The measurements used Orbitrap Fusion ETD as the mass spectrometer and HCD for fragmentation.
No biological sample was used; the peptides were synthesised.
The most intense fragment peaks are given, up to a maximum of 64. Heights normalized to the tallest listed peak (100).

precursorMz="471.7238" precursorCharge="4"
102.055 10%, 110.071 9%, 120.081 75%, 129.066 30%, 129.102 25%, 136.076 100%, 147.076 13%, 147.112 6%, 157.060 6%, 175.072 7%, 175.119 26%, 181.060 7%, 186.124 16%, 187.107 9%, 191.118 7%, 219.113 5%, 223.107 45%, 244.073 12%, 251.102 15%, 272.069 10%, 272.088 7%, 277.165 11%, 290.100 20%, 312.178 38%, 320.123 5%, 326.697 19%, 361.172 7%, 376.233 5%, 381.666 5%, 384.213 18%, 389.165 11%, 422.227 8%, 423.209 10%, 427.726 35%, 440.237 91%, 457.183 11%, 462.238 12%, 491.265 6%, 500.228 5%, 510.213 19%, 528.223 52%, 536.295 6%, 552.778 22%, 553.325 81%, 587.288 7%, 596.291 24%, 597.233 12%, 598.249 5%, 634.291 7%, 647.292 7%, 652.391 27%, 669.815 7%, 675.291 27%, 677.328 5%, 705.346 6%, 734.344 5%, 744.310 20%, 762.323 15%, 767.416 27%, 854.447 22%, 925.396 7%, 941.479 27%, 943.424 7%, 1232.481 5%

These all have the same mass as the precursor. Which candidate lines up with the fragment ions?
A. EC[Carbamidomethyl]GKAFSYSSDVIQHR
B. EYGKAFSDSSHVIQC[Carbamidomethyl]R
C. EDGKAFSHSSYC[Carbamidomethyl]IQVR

Answer: A
Ion matches (b and y): 17 for A, 1 for B and 2 for C.

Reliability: 99%
Ions assigned:
  175.12 y1
  312.18 y2
  440.24 y3
  553.33 y4
  277.17 y4(2+)
  652.39 y5
  326.70 y5(2+)
  767.42 y6
  384.21 y6(2+)
  854.45 y7
  427.73 y7(2+)
  941.48 y8
  552.78 y9(2+)
  596.29 y10(2+)
  669.82 y11(2+)
  705.35 y12(2+)
  1232.48 b11
  422.23 y3-18
  423.21 y3-17
  536.30 y4-17
  462.24 y8-18(2+)
  587.29 y10-18(2+)
  272.07 b2-18
  457.18 b4-18
  528.22 b5-18
  675.29 b6-18
  762.32 b7-18
  381.67 b7-18(2+)
  925.40 b8-18
  102.06 a1
  147.08 int SS-28
  157.06 int SS-18
  175.07 int SS
  186.12 int GK
  191.12 int AF-28
  219.11 int AF
  223.11 int SY-28
  251.10 int SY
  272.09 int SSD-18
  290.10 int SSD
  389.17 int SSDV
  110.07 imm(H)
  120.08 imm(F)
  136.08 imm(Y)